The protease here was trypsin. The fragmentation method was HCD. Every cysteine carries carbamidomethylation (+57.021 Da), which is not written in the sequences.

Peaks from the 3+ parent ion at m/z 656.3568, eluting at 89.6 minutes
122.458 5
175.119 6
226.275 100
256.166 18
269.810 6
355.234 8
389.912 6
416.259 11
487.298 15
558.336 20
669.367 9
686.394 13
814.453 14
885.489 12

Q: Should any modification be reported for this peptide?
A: None.

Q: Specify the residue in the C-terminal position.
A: R (arginine).

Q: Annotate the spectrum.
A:
175.119 y1
416.259 y3
487.298 y4
558.336 y5
686.394 y6
814.453 y7
885.489 y8
256.166 b3
355.234 b4
669.367 y6-17

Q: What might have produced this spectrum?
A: AALVLGLEDAEAQQAALQR (99%)

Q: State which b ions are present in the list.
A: b3 and b4.

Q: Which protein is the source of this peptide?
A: Uncharacterized protein (CHLRE_12g497350v5, A0A2K3D3G3, Chlamydomonas reinhardtii), residues 1481 to 1499.